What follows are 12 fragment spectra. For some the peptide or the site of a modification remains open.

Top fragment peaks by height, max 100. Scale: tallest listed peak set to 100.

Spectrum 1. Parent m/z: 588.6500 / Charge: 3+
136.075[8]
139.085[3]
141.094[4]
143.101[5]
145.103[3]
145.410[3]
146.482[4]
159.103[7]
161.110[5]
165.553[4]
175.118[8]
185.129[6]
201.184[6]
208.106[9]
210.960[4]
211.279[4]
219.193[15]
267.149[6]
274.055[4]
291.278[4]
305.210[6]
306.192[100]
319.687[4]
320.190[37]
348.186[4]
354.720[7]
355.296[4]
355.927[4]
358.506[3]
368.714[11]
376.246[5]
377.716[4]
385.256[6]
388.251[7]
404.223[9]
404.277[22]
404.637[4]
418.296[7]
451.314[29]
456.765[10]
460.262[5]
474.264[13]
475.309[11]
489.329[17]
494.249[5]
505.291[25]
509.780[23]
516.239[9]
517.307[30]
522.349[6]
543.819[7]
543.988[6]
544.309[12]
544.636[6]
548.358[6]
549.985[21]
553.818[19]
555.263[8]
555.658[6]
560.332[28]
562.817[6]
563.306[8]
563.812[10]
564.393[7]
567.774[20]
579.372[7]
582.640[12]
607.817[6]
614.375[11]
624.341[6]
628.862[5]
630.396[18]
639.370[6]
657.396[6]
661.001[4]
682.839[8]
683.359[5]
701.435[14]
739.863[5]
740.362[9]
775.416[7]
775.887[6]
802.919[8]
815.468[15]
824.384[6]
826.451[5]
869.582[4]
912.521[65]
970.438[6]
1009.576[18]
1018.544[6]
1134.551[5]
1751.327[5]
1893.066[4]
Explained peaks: y1 at 175.12, intact tag at 305.21, y3 at 404.22, b1 at 404.28, y8 2+ at 456.77, y9 2+ at 505.29, y4 at 517.31, y10 2+ at 553.82, b3-H3PO4 at 560.33, p-H2O 3+ at 582.64, y5 at 630.40, y6 at 701.44, y7 at 815.47, y8 at 912.52, y9 at 1009.58, b8 at 1134.55
Best match: (+304.21)-VSS(+79.97)PPPNAILTQR
Confidence: fairly high, 85%
Alternative assignments: (+304.21)-VS(+79.97)SPPPNAILTQR (very low, 15%)
The doubt is over which residue is modified.
Modified residues: an iTRAQ 8-plex tag on the N-terminus and phosphorylation on S3
Chemical formula: C67[13C]7H127N21[15N]O25P
Calculated mass: 1762.9286 Da
Precursor mass error: -0.2 ppm
Cleavages seen: 10 of 12

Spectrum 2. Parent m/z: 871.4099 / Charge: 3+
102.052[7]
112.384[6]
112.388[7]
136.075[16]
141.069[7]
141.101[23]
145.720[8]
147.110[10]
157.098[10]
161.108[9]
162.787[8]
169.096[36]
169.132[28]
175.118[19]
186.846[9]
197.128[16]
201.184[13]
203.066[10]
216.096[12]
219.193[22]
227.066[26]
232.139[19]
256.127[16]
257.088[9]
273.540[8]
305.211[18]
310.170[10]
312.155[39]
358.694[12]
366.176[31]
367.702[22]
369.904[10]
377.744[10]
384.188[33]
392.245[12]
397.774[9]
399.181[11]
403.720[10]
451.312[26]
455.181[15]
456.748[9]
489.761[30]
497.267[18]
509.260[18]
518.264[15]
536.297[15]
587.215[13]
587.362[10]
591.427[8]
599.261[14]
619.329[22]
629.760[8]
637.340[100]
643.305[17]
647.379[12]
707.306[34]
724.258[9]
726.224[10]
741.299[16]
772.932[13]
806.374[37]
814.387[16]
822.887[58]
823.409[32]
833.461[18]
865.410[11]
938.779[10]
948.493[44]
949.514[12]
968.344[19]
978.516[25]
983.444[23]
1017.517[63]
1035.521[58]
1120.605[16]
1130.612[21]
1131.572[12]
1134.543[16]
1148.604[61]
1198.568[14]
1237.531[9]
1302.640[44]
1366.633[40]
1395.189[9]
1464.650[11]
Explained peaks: immonium Y at 136.08, y1 at 175.12, y2 at 232.14, internal PAS at 256.13, intact tag at 305.21, internal PVD at 312.16, internal PASQ at 384.19, b1 at 392.25, internal PASQI at 497.27, b3 at 536.30, b4-H2O at 619.33, b4 at 637.34, y7-H3PO4 at 707.31, b6 at 833.46, p-H2O 3+ at 865.41, b7 at 948.49, y8 at 968.34, y9-H3PO4 at 983.44, b8-H2O at 1017.52, b8 at 1035.52, a9 at 1120.61, b9-H2O at 1130.61, b9 at 1148.60, y13-H3PO4 at 1366.63
Best match: (+304.21)-SGSTPVDSLPASQIYGS(+79.97)M(+15.99)TTGR
Confidence: low, 60%
Alternative assignments: (+304.21)-SGSTPVDSLPASQIYGSM(+15.99)TT(+79.97)GR (very low, 20%); (+304.21)-SGSTPVDSLPASQIYGSM(+15.99)T(+79.97)TGR (very low, 15%)
The doubt is over which residue is modified.

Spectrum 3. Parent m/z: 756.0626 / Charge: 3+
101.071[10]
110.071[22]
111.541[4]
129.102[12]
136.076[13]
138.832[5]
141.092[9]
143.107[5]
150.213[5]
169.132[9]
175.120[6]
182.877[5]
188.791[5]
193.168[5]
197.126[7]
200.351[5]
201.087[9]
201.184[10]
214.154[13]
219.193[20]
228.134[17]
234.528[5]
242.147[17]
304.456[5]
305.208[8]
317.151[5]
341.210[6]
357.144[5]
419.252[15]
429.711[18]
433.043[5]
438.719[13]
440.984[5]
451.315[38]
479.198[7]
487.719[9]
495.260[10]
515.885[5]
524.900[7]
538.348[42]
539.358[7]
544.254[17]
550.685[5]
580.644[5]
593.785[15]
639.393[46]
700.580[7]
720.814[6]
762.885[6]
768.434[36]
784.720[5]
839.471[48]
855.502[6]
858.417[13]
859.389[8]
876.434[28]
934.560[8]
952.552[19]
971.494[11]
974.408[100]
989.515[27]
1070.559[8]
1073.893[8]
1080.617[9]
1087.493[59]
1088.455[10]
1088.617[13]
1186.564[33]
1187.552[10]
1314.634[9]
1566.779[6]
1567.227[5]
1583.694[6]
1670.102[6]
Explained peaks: immonium Q at 101.07, internal AE at 201.09, internal QL-CO at 214.15, internal VQ at 228.13, internal QL at 242.15, b1 at 419.25, y1 at 451.32, y2 at 538.35, y3 at 639.39, y4 at 768.43, y5 at 839.47, b5 at 859.39, b6-H3PO4 at 876.43, y6-H2O at 934.56, y6 at 952.55, b6 at 974.41, b7-H3PO4 at 989.52, y7 at 1080.62, b7 at 1087.49, b8 at 1186.56, b9 at 1314.63
Best match: (+304.21)-NSS(+79.97)SVDLVQLAETSK(+304.21)
Confidence: low, 45%
Alternative assignments: (+304.21)-NSSS(+79.97)VDLVQLAETSK(+304.21) (very low, 25%); (+304.21)-NS(+79.97)SSVDLVQLAETSK(+304.21) (very low, 25%)
The doubt is over which residue is modified.

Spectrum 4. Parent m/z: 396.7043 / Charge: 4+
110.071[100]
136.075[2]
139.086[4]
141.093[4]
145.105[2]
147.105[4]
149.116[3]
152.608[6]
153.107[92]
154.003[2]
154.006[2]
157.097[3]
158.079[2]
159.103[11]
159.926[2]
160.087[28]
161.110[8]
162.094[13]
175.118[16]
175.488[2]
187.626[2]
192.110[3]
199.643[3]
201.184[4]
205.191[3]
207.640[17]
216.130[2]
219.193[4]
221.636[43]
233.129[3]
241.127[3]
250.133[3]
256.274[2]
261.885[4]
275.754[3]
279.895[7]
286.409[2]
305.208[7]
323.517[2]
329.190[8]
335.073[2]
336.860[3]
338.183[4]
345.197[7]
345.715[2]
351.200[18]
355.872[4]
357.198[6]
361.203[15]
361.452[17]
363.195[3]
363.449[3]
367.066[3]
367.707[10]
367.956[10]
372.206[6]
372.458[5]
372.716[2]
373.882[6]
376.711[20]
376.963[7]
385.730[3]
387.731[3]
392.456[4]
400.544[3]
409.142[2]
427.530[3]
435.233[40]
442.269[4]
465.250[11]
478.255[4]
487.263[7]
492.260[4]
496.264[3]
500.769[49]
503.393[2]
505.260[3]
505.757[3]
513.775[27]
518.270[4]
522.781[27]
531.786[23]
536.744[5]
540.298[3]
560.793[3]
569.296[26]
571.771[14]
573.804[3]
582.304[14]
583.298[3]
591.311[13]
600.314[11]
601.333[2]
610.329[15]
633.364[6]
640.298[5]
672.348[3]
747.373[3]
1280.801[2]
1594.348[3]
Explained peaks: immonium H at 110.07, immonium Y at 136.08, y1 at 175.12, b1 2+ at 221.64, internal ATR at 329.19, y2 at 338.18, p-H3PO4 4+ at 372.21, p-H3PO4 4+ 13C at 372.46, b4 2+ at 385.73, y3 at 435.23, b1 at 442.27, y8-H3PO4 2+ at 487.26, y4-H3PO4 at 518.27, y9-H3PO4 2+ at 522.78, y9 2+ at 571.77
Best match: (+304.21)-HATRPTT(+79.97)PYR
Confidence: fairly high, 95%
Modified residues: an iTRAQ 8-plex tag on the N-terminus and phosphorylation on T7
Chemical formula: C59[13C]7H107N21[15N]O21P
Calculated mass: 1582.7924 Da
Precursor mass error: -2.7 ppm
Cleavages seen: 5 of 9

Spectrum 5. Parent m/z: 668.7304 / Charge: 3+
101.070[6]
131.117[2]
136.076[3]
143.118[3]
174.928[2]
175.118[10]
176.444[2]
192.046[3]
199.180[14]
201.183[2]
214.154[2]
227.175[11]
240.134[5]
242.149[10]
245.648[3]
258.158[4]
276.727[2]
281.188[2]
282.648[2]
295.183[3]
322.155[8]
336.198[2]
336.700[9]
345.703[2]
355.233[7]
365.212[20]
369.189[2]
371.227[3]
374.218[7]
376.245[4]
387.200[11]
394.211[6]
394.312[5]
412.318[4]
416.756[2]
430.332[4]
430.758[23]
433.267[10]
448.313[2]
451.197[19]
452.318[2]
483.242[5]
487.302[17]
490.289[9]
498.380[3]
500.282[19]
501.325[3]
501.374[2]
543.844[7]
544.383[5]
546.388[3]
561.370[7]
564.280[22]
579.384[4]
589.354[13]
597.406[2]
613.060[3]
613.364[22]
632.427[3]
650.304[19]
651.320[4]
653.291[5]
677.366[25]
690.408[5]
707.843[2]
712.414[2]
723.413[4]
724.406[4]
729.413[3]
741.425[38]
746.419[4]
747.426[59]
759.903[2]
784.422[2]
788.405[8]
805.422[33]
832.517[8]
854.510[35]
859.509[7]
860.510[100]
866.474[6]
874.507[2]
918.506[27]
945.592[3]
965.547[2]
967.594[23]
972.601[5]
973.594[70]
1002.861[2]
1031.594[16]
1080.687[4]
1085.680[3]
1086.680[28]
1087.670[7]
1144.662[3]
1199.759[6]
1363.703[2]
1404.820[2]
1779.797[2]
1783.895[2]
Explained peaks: immonium Q at 101.07, y1 at 175.12, internal LI-CO at 199.18, internal LQ-CO at 214.15, internal LI at 227.18, internal LQ at 242.15, y2-CH4SO at 258.16, y4 2+ at 282.65, y2 at 322.16, internal LLQ at 355.23, internal VTGL at 371.23, y3-CH4SO at 387.20, y6-H2O 2+ at 394.21, b1 at 433.27, y3 at 451.20, b2 at 490.29, y4-CH4SO at 500.28, a3 at 561.37, y4 at 564.28, b3 at 589.35, y5-CH4SO at 613.36, y5 at 677.37, b4 at 690.41, b5-H2O at 729.41, y6-CH4SO at 741.43, b5 at 747.43, y6-NH3 at 788.41, y6 at 805.42, a6 at 832.52, y7-CH4SO at 854.51, b6 at 860.51, y7 at 918.51, y8-CH4SO at 967.59, b7 at 973.59, y8 at 1031.59, b8 at 1086.68, y9 at 1144.66, b9 at 1199.76
Best match: (+304.21)-QGVTGLILLQLLEM(+15.99)R
Confidence: high, 99%
Modified residues: an iTRAQ 8-plex tag on the N-terminus and oxidation on M14
Chemical formula: C82[13C]7H158N23[15N]O25S
Calculated mass: 2003.1756 Da
Precursor mass error: -3.1 ppm
Cleavages seen: 14 of 14
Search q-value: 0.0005

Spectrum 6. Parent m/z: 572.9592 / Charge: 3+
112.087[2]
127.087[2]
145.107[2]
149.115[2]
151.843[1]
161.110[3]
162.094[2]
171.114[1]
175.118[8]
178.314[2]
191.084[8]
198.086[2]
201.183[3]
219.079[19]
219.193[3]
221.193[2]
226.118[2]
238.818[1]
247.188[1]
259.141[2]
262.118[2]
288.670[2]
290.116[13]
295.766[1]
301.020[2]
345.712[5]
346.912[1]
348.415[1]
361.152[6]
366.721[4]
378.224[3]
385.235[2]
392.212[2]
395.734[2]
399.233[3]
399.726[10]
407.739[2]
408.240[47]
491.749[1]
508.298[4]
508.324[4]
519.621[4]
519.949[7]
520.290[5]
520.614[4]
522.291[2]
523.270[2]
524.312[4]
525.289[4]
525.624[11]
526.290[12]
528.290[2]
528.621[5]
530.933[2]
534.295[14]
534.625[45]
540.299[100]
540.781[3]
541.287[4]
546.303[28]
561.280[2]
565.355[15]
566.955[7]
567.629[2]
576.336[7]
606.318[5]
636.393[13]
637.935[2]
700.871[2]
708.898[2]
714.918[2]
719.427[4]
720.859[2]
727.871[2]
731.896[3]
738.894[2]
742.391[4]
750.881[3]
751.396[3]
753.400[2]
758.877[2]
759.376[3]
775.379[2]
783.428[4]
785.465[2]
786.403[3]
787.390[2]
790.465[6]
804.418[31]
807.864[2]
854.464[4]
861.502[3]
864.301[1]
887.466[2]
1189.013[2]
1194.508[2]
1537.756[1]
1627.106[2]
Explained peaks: immonium R-NH3 at 112.09, y1 at 175.12, y2-NH3 at 259.14, b2 2+ at 288.67, b3 2+ at 366.72, b4-H3PO4 2+ at 408.24, p-H3PO4 3+ at 540.30, p-H2O 3+ at 566.96, b2 at 576.34, y6 at 606.32, y8-H2O at 786.40, y8-NH3 at 787.39, y8 at 804.42, y9-H3PO4 at 887.47
Best match: (+304.21)-RDRT(+79.97)PTTAASTR
Confidence: fairly high, 90%
Modified residues: an iTRAQ 8-plex tag on the N-terminus and phosphorylation on T4
Chemical formula: C59[13C]7H118N24[15N]O26P
Calculated mass: 1715.8623 Da
Precursor mass error: -3.8 ppm
Cleavages seen: 5 of 11
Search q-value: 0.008

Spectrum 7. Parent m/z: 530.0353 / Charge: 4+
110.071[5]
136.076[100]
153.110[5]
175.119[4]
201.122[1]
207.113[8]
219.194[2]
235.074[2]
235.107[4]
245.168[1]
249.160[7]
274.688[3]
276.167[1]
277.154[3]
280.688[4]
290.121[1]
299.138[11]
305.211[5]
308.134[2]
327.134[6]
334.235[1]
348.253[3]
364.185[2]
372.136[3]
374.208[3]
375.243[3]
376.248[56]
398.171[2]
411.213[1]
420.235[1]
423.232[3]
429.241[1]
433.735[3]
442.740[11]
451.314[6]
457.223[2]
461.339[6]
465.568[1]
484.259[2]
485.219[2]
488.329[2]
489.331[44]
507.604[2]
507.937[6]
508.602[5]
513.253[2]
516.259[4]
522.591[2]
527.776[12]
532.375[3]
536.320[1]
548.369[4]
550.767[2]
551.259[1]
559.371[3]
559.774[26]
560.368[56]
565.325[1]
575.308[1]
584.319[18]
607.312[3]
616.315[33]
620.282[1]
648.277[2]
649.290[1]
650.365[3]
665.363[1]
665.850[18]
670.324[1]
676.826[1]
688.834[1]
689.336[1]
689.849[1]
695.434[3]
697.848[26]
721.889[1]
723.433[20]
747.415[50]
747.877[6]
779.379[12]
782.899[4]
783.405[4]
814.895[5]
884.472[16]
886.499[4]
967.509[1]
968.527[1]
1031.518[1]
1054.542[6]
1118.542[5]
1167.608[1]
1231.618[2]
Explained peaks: immonium H at 110.07, immonium Y at 136.08, y1 at 175.12, internal LS at 201.12, internal AY-CO at 207.11, internal SM(+15.99) at 235.07, internal AY at 235.11, internal YL-CO at 249.16, y2 at 276.17, internal YL at 277.15, internal YY-CO at 299.14, intact tag at 305.21, internal YY at 327.13, a1 at 348.25, internal YLS at 364.19, internal SM(+15.99)H at 372.14, y6 2+ at 374.21, b1 at 376.25, internal AYY at 398.17, y10 3+ at 411.21, y3 at 423.23, y7-H2O 2+ at 433.74, y7 2+ at 442.74, a2 at 461.34, y11 3+ at 465.57, y8-CH4SO 2+ at 484.26, internal LSM(+15.99)H at 485.22, b2 at 489.33, y8 2+ at 516.26, y9-CH4SO 2+ at 527.78, a3 at 532.38, y4 at 536.32, y9-H2O 2+ at 550.77, y9-NH3 2+ at 551.26, y9 2+ at 559.77, b3 at 560.37, y10-CH4SO 2+ at 584.32, y10-H2O 2+ at 607.31, y10 2+ at 616.32, y5 at 650.37, y11-CH4SO 2+ at 665.85, y11-H2O 2+ at 688.83, y11-NH3 2+ at 689.34, a4 at 695.43, y11 2+ at 697.85, b4 at 723.43, y6 at 747.42, y12 2+ at 779.38, b11-NH3 2+ at 782.90, b11-NH3 2+ 13C at 783.41, y13 2+ at 814.90, y7 at 884.47, b5 at 886.50, y8-CH4SO at 967.51, y8 at 1031.52, y9-CH4SO at 1054.54, y9 at 1118.54, y10 at 1231.62
Best match: (+304.21)-AIAYYLSM(+15.99)HPNLFTR
Confidence: high, 99%
Modified residues: an iTRAQ 8-plex tag on the N-terminus and oxidation on M8
Chemical formula: C91[13C]7H149N24[15N]O25S
Calculated mass: 2116.1082 Da
Precursor mass error: +1.8 ppm
Cleavages seen: 14 of 14
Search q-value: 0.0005

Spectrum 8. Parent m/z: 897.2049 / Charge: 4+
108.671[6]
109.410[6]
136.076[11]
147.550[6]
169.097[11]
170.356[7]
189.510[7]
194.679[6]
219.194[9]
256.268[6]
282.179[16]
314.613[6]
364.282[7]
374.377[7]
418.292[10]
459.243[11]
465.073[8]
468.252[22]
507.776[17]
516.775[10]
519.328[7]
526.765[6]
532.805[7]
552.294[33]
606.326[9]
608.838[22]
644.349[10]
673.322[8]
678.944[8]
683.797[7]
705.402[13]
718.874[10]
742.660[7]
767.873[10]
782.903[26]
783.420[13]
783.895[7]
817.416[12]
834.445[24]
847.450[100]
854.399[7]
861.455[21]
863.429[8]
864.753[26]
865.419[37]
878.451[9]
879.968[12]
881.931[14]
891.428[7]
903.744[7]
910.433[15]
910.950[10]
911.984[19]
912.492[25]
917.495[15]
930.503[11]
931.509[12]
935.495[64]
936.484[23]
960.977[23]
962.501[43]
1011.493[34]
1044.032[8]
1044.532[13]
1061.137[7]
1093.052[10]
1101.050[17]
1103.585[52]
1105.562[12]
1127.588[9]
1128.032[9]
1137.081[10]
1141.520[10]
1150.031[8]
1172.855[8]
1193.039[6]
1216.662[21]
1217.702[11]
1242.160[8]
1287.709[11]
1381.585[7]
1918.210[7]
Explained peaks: immonium Y at 136.08, internal PAI at 282.18, b3 at 606.33, b4 at 705.40, y11 2+ at 767.87, y12 2+ at 817.42, b5 at 834.45, y14-H3PO4 2+ at 861.46, y13 2+ at 881.93, y14 2+ at 910.43, y15-H3PO4 2+ at 911.98, y15-H3PO4 2+ 13C at 912.49, b6-H2O at 917.50, b6 at 935.50, y15 2+ at 960.98, y16-H3PO4 2+ at 962.50, y16 2+ at 1011.49, y17-H3PO4 2+ at 1044.03, y17-H3PO4 2+ 13C at 1044.53, y18-H3PO4 2+ at 1101.05, b8 at 1103.59, y18-NH3 2+ at 1141.52, y18 2+ at 1150.03, b9 at 1216.66, b10 at 1287.71
Best match: (+304.21)-DVSVETPAIANYTTGEVM(+15.99)GVS(+79.97)SDRLAAK(+304.21)
Confidence: low, 50%
Alternative assignments: (+304.21)-DVSVETPAIANYTTGEVM(+15.99)GVSS(+79.97)DRLAAK(+304.21) (very low, 35%)
The doubt is over which residue is modified.

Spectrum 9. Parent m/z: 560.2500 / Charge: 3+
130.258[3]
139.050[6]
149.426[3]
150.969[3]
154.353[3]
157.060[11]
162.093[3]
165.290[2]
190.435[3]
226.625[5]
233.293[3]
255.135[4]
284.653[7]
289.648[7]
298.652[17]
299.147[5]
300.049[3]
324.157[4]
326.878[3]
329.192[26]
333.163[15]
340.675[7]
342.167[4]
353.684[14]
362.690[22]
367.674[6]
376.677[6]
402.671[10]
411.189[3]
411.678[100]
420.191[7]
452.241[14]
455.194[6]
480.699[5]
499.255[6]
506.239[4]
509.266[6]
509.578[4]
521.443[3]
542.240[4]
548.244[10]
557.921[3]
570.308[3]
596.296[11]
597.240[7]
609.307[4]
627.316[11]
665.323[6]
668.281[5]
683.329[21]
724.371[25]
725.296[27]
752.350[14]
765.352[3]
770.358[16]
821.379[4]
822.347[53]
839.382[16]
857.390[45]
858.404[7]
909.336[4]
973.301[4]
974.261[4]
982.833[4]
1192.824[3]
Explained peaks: y3 at 329.19, y8-H3PO4 2+ at 362.69, y8-H2O 2+ at 402.67, y8 2+ at 411.68, b1 at 452.24, y9 2+ at 455.19, y5-H3PO4 at 499.26, b2 at 509.27, b3 at 596.30, y5 at 597.24, y7-H3PO4 at 627.32, b4-H2O at 665.32, y6 at 668.28, b4 at 683.33, y8-H3PO4 at 724.37, y7 at 725.30, b5-H2O at 752.35, b5 at 770.36, y8 at 822.35, b6-H2O at 839.38, b6 at 857.39
Best match: (+304.21)-M(+15.99)GSSSSPGATS(+79.97)PGR
Confidence: fairly high, 90%
Alternative assignments: (+304.21)-M(+15.99)GSSSSPGAT(+79.97)SPGR (very low, 5%)
The doubt is over which residue is modified.
Modified residues: an iTRAQ 8-plex tag on the N-terminus, oxidation on M1 and phosphorylation on S11
Chemical formula: C56[13C]7H108N20[15N]O28PS
Calculated mass: 1677.7336 Da
Precursor mass error: -3.2 ppm
Cleavages seen: 10 of 13

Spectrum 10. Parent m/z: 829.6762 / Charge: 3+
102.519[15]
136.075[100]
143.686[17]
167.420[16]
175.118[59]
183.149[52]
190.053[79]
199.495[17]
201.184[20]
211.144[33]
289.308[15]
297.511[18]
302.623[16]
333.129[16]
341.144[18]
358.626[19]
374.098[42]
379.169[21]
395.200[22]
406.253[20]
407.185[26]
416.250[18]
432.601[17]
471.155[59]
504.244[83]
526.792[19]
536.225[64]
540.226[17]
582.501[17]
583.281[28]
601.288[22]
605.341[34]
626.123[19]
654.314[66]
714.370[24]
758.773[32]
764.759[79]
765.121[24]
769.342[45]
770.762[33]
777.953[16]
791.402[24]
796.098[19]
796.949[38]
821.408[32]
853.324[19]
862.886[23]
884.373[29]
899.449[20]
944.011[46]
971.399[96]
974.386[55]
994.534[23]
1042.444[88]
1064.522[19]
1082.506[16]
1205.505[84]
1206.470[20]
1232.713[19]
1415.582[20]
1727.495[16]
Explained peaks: immonium Y at 136.08, y1 at 175.12, internal PL-CO at 183.15, b1 at 190.05, internal PL at 211.14, b3-H3PO4 at 374.10, b4-H3PO4 at 471.16, internal PPPPD at 504.24, y5 at 583.28, y6 at 654.31, y7 at 769.34, y16 2+ at 862.89, y8 at 884.37, y9 at 971.40, b9-H3PO4 at 974.39, y10 at 1042.44, y11 at 1205.51
Best match: (+42.01)-M(+15.99)DS(+79.97)PPPPPDPLYASDDASSSFR
Confidence: high, 99%
Modified residues: acetylation on the N-terminus, oxidation on M1 and phosphorylation on S3
Chemical formula: C104H152N25O42PS
Calculated mass: 2485.9985 Da
Precursor mass error: +3.3 ppm
Cleavages seen: 10 of 21
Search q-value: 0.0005

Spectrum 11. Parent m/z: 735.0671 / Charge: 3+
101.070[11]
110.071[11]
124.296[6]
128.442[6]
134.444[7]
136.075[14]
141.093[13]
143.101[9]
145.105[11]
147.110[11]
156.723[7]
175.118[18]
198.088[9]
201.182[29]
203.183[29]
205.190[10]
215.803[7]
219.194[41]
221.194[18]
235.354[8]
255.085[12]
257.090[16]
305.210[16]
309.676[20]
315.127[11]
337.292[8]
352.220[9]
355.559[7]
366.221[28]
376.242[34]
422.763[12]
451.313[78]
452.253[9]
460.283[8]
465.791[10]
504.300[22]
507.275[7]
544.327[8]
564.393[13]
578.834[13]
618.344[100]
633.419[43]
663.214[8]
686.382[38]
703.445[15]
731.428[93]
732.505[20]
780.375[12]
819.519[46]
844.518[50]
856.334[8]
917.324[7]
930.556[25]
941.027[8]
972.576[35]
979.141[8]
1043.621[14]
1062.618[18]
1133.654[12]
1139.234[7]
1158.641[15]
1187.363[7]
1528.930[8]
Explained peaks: immonium Q at 101.07, intact tag at 305.21, internal QAD at 315.13, b1 at 376.24, y1 at 451.31, b2 at 504.30, y2 at 564.39, b3 at 618.34, y3-H3PO4 at 633.42, b4 at 731.43, y4-H3PO4 at 732.51, y5-H3PO4 at 819.52, b5 at 844.52, b6 at 972.58, b7 at 1043.62, y7-H3PO4 at 1062.62, y8-H3PO4 at 1133.65, b8 at 1158.64
Best match: (+304.21)-AQNLLQADQSVS(+79.97)LK(+304.21)
Confidence: high, 98%
Modified residues: an iTRAQ 8-plex tag on the N-terminus, phosphorylation on S12 and an iTRAQ 8-plex tag on K14
Chemical formula: C78[13C]14H160N25[15N]2O32P
Calculated mass: 2202.1871 Da
Precursor mass error: -3.4 ppm
Cleavages seen: 10 of 13

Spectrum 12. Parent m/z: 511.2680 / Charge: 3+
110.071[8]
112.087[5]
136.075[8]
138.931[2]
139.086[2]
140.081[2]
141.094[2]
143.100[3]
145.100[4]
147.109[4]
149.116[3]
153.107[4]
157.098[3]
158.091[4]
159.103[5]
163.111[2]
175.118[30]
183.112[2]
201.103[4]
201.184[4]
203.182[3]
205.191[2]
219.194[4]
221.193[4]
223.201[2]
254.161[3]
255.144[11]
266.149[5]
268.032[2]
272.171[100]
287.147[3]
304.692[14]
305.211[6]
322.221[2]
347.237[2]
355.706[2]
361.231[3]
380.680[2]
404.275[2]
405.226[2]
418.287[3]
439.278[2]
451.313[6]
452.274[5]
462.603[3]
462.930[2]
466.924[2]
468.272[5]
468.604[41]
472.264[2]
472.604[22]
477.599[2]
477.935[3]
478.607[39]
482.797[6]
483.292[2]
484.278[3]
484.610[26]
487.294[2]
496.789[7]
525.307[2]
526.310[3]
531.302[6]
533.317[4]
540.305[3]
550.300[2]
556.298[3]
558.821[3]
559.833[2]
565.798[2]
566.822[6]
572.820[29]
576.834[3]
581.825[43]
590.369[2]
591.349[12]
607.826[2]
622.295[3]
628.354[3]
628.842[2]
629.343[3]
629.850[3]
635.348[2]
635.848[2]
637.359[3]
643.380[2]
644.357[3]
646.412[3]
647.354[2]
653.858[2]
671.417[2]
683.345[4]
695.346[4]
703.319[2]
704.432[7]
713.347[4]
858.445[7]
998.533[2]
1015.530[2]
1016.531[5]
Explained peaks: immonium R-NH3 at 112.09, y1-NH3 at 158.09, y1 at 175.12, y2-NH3 at 255.14, y2 at 272.17, b2 2+ at 304.69, intact tag at 305.21, b3 2+ at 361.23, b1 at 452.27, p-H3PO4 3+ at 478.61, b6 2+ at 496.79, b7-H2O 2+ at 531.30, b7 2+ at 540.31, b8-H3PO4 2+ at 581.83, b2-H2O at 590.37, b2-NH3 at 591.35, b8-NH3 2+ at 622.30, b3-NH3 at 704.43, y7-H3PO4 at 713.35
Best match: (+304.21)-FRLPSSST(+79.97)PR
Confidence: fairly high, 95%
Modified residues: an iTRAQ 8-plex tag on the N-terminus and phosphorylation on T8
Chemical formula: C57[13C]7H107N19[15N]O21P
Calculated mass: 1530.7862 Da
Precursor mass error: -2.7 ppm
Cleavages seen: 7 of 9
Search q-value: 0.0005

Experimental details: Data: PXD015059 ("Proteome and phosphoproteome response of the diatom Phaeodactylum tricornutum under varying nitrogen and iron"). Source organism: Phaeodactylum tricornutum. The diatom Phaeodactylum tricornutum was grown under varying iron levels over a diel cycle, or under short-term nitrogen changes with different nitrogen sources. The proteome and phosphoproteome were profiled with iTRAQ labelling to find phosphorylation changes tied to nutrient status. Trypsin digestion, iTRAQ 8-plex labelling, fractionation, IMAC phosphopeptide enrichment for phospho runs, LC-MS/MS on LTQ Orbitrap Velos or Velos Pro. Peptides were generated by digestion with trypsin. Spectrometer: LTQ Orbitrap Velos.